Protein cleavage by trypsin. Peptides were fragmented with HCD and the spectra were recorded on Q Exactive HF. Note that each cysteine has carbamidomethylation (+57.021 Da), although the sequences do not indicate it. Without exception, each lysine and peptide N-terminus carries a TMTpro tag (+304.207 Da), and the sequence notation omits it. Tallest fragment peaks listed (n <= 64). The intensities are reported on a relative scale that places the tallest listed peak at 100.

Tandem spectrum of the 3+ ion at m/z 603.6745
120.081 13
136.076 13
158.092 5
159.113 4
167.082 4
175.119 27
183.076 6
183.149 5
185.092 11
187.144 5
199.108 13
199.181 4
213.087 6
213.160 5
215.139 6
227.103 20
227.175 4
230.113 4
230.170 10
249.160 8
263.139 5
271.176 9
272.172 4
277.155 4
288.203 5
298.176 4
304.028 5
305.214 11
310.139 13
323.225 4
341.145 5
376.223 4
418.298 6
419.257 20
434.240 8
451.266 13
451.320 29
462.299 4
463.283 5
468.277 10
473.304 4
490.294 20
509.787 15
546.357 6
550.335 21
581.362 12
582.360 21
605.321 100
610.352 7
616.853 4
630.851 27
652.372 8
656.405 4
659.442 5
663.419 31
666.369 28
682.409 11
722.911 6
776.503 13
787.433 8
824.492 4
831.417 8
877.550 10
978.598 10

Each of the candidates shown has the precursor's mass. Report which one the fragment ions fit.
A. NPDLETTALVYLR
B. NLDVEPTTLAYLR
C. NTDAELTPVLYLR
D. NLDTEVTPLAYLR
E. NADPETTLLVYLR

Option E: NADPETTLLVYLR. b and y ions matched to peaks: 6 for A, 4 for B, 5 for C, 4 for D and 12 for E.

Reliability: 99%
Assigned peaks:
175.119: y1
288.203: y2
451.266: y3
550.335: y4
663.419: y5
776.503: y6
877.550: y7
978.598: y8
419.257: b1
490.294: b2
605.321: b3
831.417: b5
158.092: y1-NH3
271.176: y2-NH3
434.240: y3-NH3
462.299: a2
185.092: int. DP-CO
187.144: int. TL-CO
199.108: int. PE-CO
199.181: int. LL-CO
213.087: int. DP
213.160: int. LV
215.139: int. TL
227.103: int. PE
227.175: int. LL
249.160: int. YL-CO
263.139: int. VY
277.155: int. YL
376.223: int. LVY
136.076: immonium Y
305.214: tag ion